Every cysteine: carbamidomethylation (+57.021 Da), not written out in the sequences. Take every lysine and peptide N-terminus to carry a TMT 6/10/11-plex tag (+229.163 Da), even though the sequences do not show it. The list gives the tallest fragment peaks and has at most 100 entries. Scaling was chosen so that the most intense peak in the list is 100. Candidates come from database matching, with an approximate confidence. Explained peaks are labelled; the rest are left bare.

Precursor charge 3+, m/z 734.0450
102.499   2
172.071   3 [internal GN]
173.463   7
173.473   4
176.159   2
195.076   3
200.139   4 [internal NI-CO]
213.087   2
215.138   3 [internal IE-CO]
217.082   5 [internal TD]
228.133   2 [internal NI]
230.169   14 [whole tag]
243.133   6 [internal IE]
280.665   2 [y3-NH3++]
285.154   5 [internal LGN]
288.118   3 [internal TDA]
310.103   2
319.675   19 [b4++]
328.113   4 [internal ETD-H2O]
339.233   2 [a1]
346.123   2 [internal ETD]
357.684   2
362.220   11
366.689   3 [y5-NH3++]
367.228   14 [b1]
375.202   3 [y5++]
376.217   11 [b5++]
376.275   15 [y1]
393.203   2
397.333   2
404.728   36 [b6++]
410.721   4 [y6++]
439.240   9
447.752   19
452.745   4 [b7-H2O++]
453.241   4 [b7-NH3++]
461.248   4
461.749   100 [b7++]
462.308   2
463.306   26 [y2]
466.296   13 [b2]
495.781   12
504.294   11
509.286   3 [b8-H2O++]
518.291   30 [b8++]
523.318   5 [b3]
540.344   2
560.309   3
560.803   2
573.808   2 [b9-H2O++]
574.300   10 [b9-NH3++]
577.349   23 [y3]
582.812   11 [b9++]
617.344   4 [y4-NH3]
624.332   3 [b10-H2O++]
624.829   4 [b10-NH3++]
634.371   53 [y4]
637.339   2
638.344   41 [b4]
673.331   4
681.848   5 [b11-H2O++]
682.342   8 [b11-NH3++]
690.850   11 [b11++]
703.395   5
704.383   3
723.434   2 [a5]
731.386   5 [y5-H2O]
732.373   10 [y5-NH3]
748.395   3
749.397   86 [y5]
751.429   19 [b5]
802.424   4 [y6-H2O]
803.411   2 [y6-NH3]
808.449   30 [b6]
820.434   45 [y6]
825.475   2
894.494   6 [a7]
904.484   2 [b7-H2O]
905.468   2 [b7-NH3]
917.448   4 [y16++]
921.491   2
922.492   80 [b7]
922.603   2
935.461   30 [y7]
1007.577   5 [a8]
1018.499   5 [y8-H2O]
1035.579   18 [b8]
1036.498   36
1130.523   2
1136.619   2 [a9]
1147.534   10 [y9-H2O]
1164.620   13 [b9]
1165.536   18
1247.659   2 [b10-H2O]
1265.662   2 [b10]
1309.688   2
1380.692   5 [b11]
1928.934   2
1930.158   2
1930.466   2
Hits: {"HVGDLGNIETDAN(+0.98)GNSK": "firm"}
Calculated monoisotopic mass: 2199.1173 Da
Error: -1.9 ppm
Share of listed intensity explained: 83%
Precursor neutral mass: 2199.113 Da
Stretches of unproven order: none

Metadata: The sample was obtained from Thermochaetoides thermophila. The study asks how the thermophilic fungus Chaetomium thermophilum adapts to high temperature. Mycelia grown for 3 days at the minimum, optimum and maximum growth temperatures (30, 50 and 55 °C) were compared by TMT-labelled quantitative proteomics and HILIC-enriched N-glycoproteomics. Recorded for this sample: strain: CGMCC 3.17990; material: mycelium; medium: CCM medium; time: 3 days growth; temperature: 30, 50 and 55 °C mixed in one TMT set; fraction: 4. Enzyme: trypsin. Fragmentation: HCD; instrument: Q Exactive Plus.